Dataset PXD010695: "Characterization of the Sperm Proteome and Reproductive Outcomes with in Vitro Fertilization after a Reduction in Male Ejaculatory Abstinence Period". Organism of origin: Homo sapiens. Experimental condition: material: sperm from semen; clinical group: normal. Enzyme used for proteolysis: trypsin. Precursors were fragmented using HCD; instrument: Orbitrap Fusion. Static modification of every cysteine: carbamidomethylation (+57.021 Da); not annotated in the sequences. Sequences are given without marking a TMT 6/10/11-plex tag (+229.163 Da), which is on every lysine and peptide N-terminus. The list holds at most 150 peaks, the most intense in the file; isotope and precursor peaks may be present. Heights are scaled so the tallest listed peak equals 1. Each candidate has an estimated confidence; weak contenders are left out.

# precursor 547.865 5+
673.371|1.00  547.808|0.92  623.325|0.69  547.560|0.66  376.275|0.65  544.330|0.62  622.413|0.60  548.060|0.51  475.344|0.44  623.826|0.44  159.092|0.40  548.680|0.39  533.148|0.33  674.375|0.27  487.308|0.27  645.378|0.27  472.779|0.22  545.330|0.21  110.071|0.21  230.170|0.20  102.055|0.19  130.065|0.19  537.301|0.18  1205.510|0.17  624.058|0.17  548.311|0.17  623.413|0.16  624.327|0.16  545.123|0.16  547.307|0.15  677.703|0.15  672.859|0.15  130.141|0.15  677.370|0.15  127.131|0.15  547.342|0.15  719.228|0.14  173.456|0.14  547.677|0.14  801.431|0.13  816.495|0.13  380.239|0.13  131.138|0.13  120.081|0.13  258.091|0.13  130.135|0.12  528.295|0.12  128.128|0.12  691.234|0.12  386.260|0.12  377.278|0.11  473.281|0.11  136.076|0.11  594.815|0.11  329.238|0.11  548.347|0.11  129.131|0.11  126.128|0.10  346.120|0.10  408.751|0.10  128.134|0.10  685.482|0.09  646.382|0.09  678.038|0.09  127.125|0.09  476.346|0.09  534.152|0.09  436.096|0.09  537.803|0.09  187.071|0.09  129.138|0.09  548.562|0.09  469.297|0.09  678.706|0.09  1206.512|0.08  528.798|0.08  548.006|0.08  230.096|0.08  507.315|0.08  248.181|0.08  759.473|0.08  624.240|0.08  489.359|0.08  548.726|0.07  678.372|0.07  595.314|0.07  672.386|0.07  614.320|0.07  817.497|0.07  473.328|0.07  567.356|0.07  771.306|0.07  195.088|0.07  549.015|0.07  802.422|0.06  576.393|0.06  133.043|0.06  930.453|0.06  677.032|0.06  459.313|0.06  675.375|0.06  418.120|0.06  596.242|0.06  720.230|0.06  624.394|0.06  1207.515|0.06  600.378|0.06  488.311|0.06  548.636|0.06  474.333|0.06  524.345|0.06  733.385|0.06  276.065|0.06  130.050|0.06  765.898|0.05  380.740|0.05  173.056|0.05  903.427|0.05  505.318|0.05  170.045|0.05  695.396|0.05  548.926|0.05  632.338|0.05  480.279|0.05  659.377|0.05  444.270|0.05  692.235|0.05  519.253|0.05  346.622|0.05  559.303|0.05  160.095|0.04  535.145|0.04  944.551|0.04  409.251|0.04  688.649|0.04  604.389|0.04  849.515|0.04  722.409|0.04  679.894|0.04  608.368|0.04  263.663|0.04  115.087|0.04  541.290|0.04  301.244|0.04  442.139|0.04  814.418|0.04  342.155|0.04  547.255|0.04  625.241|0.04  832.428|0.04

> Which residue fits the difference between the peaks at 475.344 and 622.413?
The distance between the peaks is 147.069, which fits the residue mass of phenylalanine (F), 147.068.

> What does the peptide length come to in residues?
Residues: 21.

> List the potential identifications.
VGTGEPCCDWVGDEGAGHFVK
How sure: firm, 99%
Runners-up: none

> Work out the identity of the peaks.
imm E (102.055); imm H (110.071); imm F (120.081); reporter ion (126.128); reporter ion (127.125); reporter ion (127.131); reporter ion (128.128); reporter ion (128.134); reporter ion (129.131); reporter ion (129.138); reporter ion (130.135); reporter ion (130.141); reporter ion (131.138); imm C(cam) (133.043); imm W (159.092); imm W iso1 (160.095); int. GD (173.056); int. GE (187.071); int. GH (195.088); int. PC-CO (230.096); tag ion (230.170); int. PC (258.091); int. CD (276.065); a1 (301.244); b1 (329.238); int. GHF (342.155); y1 (376.275); y1 iso1 (377.278); y4 2+ (380.239); y4 2+ iso1 (380.740); b2 (386.260); y5 2+ (408.751); y5 2+ iso1 (409.251); int. PCC (418.120); int. CCD (436.096); y6 2+ (444.270); a3 (459.313); b3-H2O (469.297); y7 2+ (472.779); y7 2+ iso1 (473.281); y2 (475.344); y2 iso1 (476.346); b3 (487.308); b3 iso1 (488.311); y8-H2O 2+ (528.295); y8-H2O 2+ iso1 (528.798); int. PCCD (533.148); int. PCCD iso1 (534.152); y8 2+ (537.301); y8 2+ iso1 (537.803); b4 (544.330); b4 iso1 (545.330); y9 2+ (594.815); y9 2+ iso1 (595.314); y10-H2O 2+ (614.320); y3 (622.413); y10 2+ (623.325); y3 iso1 (623.413); y10 2+ iso1 (623.826); y10 2+ iso2 (624.327); a5 (645.378); a5 iso1 (646.382); y11 2+ (672.859); b5 (673.371); b5 iso1 (674.375); b5 iso2 (675.375); int. PCCDW (719.228); int. PCCDW iso1 (720.230); y4 (759.473); y12 2+ (765.898); y5 (816.495); y5 iso1 (817.497); y14 2+ (903.427); b7 (930.453); y7 (944.551); b9 (1205.510); b9 iso1 (1206.512); b9 iso2 (1207.515)
Probably mixed in: NQSLEFSTMK, charge 3, m/z 548.30; its peaks: y2 (507.315); b3 (559.303); y3 (608.368); b4 (672.386); y4 (695.396); b5 (801.431)